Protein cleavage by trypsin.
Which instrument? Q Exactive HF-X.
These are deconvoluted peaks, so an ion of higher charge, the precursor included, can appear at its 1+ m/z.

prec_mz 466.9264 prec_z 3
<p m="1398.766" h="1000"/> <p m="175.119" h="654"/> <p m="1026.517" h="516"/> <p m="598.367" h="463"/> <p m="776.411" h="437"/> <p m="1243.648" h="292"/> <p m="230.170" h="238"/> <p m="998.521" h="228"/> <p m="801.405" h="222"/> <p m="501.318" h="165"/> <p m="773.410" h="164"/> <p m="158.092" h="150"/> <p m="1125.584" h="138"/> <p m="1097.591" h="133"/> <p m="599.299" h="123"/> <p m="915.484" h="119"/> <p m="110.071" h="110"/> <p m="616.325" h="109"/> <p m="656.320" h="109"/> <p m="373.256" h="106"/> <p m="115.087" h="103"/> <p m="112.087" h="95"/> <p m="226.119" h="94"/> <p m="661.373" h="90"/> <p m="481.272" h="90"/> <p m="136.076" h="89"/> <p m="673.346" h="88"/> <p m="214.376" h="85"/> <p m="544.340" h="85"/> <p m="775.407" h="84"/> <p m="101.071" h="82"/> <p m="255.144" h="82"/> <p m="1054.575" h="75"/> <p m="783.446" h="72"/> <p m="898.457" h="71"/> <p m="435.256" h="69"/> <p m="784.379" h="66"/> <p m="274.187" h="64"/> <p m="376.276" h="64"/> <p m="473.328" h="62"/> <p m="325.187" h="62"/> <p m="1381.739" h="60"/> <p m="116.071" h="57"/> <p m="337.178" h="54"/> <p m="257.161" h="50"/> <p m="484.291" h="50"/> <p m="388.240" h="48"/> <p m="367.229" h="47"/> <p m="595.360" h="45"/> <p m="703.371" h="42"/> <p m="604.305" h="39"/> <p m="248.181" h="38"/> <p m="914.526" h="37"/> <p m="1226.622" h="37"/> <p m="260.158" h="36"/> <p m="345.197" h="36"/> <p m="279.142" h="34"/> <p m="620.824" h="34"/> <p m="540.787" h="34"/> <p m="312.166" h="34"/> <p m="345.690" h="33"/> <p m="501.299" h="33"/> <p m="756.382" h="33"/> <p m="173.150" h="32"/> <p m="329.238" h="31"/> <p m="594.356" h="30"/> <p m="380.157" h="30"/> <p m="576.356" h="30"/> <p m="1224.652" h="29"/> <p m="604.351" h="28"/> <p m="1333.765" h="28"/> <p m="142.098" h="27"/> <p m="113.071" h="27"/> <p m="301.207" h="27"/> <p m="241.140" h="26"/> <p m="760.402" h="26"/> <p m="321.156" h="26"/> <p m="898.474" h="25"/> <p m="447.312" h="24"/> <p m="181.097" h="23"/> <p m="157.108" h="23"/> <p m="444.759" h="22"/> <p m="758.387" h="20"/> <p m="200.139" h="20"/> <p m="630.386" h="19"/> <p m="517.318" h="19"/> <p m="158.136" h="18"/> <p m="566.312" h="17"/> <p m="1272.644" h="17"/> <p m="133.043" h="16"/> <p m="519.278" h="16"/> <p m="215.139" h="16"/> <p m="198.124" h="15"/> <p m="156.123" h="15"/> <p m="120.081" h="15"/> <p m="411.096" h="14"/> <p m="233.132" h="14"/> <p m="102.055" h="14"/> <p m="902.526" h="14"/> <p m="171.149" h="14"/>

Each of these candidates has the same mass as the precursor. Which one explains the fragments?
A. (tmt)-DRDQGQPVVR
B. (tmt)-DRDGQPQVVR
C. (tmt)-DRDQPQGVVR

B - (tmt)-DRDGQPQVVR.

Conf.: 99%
Annotation: 175.119 [y1], 274.187 [y2], 373.256 [y3], 501.318 [y4], 598.367 [y5], 783.446 [y7], 898.474 [y8], 1054.575 [y9], 345.197 [b1], 501.299 [b2], 616.325 [b3], 673.346 [b4], 337.178 [b4++], 801.405 [b5], 898.457 [b6], 1026.517 [b7], 1125.584 [b8], 1224.652 [b9], 157.108 [y1-H2O], 158.092 [y1-NH3], 257.161 [y2-NH3], 484.291 [y4-NH3], 519.278 [y9-NH3++], 599.299 [b3-NH3], 656.320 [b4-NH3], 784.379 [b5-NH3], 773.410 [a5], 998.521 [a7], 1097.591 [a8], 1398.766 [parent], 325.187 [internal-PQV], 101.071 [imm Q], 112.087 [imm R-NH3], 230.170 [tag ion]